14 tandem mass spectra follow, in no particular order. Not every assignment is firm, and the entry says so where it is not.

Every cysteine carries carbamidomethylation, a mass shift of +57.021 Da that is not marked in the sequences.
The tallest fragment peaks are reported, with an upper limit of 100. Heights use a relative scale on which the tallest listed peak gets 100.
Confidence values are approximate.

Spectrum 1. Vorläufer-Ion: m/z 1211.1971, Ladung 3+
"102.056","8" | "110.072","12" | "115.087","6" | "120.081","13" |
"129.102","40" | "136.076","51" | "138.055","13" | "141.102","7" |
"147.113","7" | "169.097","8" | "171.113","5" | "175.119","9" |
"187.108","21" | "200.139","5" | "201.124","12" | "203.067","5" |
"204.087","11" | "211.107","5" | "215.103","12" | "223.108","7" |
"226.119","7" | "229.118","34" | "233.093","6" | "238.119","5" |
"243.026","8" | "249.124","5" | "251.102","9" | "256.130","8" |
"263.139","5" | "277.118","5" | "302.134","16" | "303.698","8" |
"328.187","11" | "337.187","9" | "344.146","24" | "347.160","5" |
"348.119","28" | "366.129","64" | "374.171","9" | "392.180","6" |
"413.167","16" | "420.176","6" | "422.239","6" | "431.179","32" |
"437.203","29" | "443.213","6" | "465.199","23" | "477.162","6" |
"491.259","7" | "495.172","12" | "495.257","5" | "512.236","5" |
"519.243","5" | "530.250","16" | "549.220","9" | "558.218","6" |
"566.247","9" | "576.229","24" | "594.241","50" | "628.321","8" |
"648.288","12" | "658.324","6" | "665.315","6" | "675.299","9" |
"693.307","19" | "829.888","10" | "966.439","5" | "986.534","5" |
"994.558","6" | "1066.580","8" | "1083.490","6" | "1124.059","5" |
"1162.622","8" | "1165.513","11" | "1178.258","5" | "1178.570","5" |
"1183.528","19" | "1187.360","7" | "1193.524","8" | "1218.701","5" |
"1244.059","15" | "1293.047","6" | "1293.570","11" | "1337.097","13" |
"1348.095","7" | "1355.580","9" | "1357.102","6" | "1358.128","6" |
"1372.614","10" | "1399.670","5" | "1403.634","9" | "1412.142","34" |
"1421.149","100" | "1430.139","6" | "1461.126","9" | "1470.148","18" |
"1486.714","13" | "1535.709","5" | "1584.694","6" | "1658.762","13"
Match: YSDVEVPASVTGYSFASDGDSGTCSPLRHS[+79.9663]FQK [90%]; or YSDVEVPASVTGYSFASDGDSGTCS[+79.9663]PLRHSFQK [5%]
Same sequence; the site is what is uncertain.
Monoisotopic mass: 3630.5610 Da; Order taken from the database: Y1-S2, P7-V10, T11-D20, S21-S30, F31-Q32
Peak labels for the first candidate: 147.113 = y1; 422.239 = y3; 1584.694 = y13; 1293.047 = y23++; 1470.148 = y27++; 251.102 = b2; 366.129 = b3; 465.199 = b4; 594.241 = b5; 693.307 = b6; 129.102 = y1-H2O; 491.259 = y4-H3PO4; 628.321 = y5-H3PO4; 994.558 = y8-H3PO4; 1486.714 = y13-H3PO4; 1658.762 = y15-H3PO4; 829.888 = y15-H3PO4++; 966.439 = y18-H3PO4++; 1083.490 = y20-H3PO4++; 1193.524 = y22-H3PO4++; 1244.059 = y23-H3PO4++; 1337.097 = y25-H3PO4++; 1372.614 = y26-H3PO4++; 1421.149 = y27-H3PO4++; 1461.126 = y27-H2O++; 233.093 = b2-H2O; 348.119 = b3-H2O; 576.229 = b5-H2O; 675.299 = b6-H2O; 223.108 = a2; 437.203 = a4; 566.247 = a5; 665.315 = a6; 141.102 = int. PA-CO; 169.097 = int. PA; 187.108 = int. SV; 201.124 = int. VT; 203.067 = int. SD; 211.107 = int. VE-H2O; 215.103 = int. DV; 229.118 = int. VE; 238.119 = int. PAS-H2O; 256.130 = int. PAS; 302.134 = int. SDV; 328.187 = int. VEV; 344.146 = int. DVE; 431.179 = int. SDVE; 443.213 = int. DVEV; 102.056 = immonium E; 110.072 = immonium H; 120.081 = immonium F; 136.076 = immonium Y; 1293.570 = y23++ isotope

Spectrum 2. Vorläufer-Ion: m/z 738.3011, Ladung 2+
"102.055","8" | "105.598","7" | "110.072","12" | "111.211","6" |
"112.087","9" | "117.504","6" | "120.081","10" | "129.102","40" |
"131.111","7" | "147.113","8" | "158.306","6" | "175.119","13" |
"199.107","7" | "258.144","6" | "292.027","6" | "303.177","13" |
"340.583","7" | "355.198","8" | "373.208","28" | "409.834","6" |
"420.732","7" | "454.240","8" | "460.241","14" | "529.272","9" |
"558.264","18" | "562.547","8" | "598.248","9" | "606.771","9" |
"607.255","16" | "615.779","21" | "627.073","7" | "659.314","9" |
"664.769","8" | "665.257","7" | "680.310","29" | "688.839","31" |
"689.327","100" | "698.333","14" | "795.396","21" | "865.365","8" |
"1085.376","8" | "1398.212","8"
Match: unidentified

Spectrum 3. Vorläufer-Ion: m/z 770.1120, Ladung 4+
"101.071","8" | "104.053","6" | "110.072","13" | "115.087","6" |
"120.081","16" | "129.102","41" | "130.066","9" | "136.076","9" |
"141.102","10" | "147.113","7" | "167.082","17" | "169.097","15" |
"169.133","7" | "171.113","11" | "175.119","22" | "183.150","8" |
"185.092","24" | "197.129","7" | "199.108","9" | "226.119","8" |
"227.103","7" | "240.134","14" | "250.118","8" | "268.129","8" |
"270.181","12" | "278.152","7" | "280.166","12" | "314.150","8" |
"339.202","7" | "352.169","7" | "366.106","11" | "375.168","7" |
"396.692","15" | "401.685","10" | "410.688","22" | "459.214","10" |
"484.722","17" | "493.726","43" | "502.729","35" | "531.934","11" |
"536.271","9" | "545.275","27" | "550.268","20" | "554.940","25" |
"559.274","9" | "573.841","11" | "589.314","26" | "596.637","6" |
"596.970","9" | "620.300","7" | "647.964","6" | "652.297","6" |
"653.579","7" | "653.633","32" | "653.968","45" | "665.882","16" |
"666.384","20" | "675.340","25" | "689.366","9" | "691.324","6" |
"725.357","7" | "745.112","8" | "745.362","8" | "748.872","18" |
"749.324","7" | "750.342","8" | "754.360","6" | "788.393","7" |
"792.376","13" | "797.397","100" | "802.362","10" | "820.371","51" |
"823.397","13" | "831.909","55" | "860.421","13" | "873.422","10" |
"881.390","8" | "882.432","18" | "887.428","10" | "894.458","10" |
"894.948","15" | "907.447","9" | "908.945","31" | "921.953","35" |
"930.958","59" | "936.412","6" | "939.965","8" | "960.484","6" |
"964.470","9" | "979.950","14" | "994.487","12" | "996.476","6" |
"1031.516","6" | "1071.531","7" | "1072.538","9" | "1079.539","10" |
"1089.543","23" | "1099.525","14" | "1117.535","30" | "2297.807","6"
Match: none found

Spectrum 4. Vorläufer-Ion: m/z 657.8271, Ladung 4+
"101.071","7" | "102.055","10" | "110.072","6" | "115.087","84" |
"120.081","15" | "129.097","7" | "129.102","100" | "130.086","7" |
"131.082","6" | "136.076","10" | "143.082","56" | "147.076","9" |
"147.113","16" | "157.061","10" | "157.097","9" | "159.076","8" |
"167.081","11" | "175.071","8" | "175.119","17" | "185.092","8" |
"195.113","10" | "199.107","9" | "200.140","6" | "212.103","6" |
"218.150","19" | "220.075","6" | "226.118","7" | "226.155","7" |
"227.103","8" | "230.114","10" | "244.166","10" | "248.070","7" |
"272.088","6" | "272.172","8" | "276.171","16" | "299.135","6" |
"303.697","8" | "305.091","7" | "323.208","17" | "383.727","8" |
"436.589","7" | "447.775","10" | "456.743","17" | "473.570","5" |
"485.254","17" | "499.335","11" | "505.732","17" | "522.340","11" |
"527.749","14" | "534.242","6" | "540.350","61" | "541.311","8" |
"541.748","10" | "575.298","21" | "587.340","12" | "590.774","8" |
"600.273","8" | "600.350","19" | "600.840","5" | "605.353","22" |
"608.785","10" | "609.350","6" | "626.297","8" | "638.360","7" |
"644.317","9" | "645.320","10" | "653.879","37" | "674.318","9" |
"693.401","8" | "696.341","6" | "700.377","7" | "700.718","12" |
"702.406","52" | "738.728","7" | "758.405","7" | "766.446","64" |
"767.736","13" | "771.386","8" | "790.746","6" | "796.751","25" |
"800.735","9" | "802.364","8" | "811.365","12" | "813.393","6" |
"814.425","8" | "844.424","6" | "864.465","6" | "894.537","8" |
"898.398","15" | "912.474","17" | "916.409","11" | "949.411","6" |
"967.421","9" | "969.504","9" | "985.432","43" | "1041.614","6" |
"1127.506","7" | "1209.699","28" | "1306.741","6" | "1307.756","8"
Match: AASSDQLRDNS[+79.9663]PPPAFKPEPPKAK [60%]; or AASS[+79.9663]DQLRDNSPPPAFKPEPPKAK [25%]; or AAS[+79.9663]SDQLRDNSPPPAFKPEPPKAK [10%]
Same sequence; the site is what is uncertain.
Peak labels for the first candidate: 147.113 = y1; 218.150 = y2; 540.350 = y5; 766.446 = y7; 383.727 = y7++; 894.537 = y8; 447.775 = y8++; 1041.614 = y9; 1209.699 = y11; 605.353 = y11++; 1306.741 = y12; 653.879 = y12++; 702.406 = y13++; 771.386 = y20+++; 143.082 = b2; 230.114 = b3; 129.102 = y1-H2O; 130.086 = y1-NH3; 200.140 = y2-H2O; 693.401 = y13-H2O++; 212.103 = b3-H2O; 299.135 = b4-H2O; 1127.506 = b11-H3PO4; 115.087 = a2; 323.208 = int. PPK; 541.311 = int. PPAFK; 638.360 = int. PPPAFK; 101.071 = immonium Q; 102.055 = immonium E; 120.081 = immonium F; 1307.756 = y12 isotope

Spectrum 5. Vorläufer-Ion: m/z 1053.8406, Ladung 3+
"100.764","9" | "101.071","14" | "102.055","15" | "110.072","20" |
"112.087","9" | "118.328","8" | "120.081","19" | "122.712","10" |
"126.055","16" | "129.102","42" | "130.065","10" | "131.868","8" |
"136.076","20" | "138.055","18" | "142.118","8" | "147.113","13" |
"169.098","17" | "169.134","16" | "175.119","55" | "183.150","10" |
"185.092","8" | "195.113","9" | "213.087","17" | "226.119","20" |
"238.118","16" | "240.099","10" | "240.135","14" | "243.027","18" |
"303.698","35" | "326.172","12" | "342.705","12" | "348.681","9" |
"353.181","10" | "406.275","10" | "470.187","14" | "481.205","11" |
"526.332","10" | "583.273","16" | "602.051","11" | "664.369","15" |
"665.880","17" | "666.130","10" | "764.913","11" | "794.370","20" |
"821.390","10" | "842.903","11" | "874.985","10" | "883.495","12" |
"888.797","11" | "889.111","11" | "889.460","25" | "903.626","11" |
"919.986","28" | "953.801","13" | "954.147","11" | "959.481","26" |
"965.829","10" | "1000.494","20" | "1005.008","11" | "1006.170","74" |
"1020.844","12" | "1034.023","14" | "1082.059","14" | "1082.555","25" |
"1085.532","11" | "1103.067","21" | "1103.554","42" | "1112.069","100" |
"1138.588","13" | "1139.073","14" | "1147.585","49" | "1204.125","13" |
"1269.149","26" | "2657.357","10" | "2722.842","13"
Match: not identified

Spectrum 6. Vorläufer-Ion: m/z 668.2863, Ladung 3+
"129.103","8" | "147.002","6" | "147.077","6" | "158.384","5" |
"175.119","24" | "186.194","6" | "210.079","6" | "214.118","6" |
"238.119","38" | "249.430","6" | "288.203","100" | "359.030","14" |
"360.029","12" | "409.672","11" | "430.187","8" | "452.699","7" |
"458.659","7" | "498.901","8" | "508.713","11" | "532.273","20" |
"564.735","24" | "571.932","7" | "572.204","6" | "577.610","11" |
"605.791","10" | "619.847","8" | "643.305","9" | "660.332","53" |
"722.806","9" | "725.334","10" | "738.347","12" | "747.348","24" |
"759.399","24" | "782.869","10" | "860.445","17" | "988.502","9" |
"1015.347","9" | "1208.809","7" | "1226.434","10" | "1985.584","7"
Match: unidentified

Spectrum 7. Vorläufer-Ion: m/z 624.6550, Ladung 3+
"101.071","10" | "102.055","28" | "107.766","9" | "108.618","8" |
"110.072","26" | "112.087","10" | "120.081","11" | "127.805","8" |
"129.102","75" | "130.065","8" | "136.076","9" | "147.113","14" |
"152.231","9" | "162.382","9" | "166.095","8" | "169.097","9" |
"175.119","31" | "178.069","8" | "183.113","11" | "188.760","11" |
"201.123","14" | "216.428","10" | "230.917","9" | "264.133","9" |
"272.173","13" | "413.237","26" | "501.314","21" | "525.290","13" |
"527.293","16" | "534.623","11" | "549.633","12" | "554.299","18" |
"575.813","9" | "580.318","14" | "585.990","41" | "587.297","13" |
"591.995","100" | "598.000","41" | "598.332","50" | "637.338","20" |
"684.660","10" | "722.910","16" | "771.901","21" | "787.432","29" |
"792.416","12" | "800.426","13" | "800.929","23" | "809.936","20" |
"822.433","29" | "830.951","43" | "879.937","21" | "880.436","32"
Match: unidentified

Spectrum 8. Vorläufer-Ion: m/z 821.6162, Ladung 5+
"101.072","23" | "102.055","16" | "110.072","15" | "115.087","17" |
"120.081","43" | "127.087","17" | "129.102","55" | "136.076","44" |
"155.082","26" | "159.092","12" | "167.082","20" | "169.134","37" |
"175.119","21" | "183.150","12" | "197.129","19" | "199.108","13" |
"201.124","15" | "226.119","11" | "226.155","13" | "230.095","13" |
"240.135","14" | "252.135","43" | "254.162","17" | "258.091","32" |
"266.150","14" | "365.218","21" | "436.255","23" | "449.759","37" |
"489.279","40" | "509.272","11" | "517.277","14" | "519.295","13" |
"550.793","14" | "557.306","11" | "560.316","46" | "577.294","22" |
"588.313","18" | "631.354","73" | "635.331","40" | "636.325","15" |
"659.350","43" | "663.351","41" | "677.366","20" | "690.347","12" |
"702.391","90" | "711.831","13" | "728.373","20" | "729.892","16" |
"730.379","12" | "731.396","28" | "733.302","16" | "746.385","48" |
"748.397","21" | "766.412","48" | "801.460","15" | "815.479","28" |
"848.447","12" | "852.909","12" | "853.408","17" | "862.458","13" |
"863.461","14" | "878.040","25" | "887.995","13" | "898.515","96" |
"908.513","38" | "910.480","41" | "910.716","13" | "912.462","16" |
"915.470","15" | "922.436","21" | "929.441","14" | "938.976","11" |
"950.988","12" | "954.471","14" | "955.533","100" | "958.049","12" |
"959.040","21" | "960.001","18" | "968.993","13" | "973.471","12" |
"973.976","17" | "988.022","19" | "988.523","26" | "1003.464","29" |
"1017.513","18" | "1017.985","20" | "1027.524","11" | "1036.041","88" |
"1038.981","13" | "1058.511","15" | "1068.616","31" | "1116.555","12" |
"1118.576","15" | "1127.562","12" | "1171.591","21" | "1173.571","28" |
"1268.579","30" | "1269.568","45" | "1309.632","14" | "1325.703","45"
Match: no confident match

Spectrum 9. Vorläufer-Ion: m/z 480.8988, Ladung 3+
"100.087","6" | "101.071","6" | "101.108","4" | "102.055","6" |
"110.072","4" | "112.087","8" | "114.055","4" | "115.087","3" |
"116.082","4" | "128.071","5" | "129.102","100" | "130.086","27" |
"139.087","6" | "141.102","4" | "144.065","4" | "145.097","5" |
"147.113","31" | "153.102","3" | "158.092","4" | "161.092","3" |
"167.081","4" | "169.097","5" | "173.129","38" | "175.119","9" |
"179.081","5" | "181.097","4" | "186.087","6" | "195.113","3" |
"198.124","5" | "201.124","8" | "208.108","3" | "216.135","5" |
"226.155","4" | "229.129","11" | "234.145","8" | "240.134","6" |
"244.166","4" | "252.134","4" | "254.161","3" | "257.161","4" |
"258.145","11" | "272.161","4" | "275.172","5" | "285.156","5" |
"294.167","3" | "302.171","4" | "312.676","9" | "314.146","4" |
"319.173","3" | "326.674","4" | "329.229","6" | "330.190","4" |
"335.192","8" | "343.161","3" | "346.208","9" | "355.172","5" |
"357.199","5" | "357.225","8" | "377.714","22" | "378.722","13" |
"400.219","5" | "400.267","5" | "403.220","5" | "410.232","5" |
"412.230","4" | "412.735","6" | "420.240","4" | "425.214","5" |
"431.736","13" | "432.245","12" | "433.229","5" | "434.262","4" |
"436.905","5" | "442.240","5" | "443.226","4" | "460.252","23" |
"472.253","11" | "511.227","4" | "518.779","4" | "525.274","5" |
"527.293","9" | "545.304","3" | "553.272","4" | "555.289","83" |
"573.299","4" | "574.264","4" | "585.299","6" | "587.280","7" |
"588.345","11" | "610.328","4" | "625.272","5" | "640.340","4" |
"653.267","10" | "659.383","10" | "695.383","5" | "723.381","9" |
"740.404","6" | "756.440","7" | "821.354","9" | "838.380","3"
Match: unidentified

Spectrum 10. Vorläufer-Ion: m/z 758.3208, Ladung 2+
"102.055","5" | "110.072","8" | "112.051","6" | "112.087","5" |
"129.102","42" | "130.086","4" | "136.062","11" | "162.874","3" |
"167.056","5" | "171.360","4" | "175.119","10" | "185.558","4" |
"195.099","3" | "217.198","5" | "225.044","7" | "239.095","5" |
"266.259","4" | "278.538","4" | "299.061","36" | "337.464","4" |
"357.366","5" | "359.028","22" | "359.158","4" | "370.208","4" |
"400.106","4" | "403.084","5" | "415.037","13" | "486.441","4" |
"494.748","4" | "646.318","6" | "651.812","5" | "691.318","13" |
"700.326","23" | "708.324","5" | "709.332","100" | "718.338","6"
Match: unidentified

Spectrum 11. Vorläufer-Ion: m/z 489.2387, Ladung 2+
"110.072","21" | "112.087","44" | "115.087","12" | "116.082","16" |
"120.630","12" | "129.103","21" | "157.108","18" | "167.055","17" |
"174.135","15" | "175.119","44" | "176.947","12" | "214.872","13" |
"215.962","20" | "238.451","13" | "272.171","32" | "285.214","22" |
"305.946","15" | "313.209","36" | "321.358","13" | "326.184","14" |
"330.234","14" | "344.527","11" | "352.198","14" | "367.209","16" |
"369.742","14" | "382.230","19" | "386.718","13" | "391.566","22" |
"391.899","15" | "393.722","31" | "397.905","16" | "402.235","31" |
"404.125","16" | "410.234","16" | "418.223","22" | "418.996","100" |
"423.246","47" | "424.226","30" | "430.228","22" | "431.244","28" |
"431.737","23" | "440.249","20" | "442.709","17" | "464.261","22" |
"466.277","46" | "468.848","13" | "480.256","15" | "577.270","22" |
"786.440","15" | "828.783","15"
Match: not identified

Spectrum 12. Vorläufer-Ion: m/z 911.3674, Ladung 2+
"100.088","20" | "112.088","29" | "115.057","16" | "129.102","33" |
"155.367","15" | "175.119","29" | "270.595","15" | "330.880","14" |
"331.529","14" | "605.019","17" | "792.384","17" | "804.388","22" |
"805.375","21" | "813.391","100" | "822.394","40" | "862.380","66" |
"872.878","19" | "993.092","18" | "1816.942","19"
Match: no reliable match

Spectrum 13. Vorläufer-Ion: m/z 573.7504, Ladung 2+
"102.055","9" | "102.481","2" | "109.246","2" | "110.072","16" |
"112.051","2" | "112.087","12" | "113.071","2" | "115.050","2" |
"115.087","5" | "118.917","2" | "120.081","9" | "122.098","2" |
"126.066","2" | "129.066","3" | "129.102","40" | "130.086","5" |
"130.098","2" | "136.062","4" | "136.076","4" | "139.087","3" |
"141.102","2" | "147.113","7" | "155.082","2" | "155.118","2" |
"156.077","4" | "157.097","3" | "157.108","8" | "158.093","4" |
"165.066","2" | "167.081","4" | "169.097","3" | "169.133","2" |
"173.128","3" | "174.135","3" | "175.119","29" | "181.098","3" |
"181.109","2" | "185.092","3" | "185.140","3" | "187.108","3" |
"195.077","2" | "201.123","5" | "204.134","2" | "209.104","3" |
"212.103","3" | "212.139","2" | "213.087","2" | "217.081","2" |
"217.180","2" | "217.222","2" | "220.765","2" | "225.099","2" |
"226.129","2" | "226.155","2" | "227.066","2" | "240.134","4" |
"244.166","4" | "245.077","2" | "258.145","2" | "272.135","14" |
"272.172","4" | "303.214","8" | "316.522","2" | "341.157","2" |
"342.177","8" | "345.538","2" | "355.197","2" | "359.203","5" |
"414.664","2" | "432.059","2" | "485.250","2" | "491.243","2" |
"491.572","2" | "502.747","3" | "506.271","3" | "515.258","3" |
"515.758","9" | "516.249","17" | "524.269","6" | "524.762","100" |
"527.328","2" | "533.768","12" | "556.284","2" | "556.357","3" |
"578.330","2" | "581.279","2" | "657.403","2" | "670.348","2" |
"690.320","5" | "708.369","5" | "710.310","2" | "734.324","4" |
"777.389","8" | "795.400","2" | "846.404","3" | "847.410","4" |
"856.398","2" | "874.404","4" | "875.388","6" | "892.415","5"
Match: RDFES[+79.9663]EKR [99%]
Monoisotopic mass: 1145.4867 Da; Order taken from the database: R1-D2, F3-E6
Peak labels: 175.119 = y1; 303.214 = y2; 875.388 = y6; 272.135 = b2; 157.108 = y1-H2O; 158.093 = y1-NH3; 710.310 = y5-H2O; 777.389 = y6-H3PO4; 892.415 = y7-H3PO4; 874.404 = b7-H3PO4; 524.762 = precursor-H3PO4++; 102.055 = immonium E; 112.087 = immonium R-NH3; 120.081 = immonium F

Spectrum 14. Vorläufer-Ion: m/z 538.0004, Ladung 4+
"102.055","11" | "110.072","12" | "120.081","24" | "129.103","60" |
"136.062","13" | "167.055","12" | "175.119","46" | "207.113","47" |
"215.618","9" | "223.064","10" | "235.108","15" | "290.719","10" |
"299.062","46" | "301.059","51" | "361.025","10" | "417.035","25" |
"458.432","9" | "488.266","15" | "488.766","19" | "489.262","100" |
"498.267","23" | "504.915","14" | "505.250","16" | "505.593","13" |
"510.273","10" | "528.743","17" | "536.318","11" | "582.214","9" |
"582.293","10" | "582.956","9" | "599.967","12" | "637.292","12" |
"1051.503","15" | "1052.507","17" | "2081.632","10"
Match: no confident match

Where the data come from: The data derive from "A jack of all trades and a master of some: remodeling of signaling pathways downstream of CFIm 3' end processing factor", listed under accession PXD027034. The sample was obtained from Homo sapiens. Data acquired on Q Exactive HF.